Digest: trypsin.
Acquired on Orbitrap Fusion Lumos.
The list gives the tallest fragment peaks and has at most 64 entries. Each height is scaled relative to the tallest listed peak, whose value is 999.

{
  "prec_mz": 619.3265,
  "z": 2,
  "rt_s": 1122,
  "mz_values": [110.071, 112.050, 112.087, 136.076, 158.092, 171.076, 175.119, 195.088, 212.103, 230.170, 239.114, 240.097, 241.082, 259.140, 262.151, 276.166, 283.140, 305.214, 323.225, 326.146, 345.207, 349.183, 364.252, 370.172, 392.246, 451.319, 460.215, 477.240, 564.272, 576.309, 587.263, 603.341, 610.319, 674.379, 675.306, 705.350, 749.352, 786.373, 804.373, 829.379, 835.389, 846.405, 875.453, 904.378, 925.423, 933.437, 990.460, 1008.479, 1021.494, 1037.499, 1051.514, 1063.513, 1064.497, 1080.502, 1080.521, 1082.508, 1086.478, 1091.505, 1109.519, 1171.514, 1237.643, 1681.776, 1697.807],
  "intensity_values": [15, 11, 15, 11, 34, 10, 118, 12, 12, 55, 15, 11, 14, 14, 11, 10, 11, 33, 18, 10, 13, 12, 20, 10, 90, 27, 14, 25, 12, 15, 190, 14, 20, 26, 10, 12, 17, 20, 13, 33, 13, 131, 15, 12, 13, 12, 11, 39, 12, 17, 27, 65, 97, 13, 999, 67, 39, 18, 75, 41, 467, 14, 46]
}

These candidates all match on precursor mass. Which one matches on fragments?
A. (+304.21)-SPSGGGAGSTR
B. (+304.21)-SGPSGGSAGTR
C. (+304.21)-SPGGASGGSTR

C. The b and y ion matches total 6 for A, 4 for B and 10 for C.

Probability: 0.99
Fragment matches: 112.09 = R-NH3 immonium, 158.09 = y(1)-NH3, 175.12 = y(1), 259.14 = y(2)-NH3, 276.17 = y(2), 305.21 = tag ion, 364.25 = a(1), 392.25 = b(1), 460.22 = y(5)-NH3, 477.24 = y(5), 564.27 = y(6), 603.34 = b(4), 610.32 = p-H2O++, 674.38 = b(5), 675.31 = y(8)-NH3, 749.35 = y(9), 829.38 = y(10)-NH3, 846.41 = y(10), 875.45 = b(8), 1237.64 = p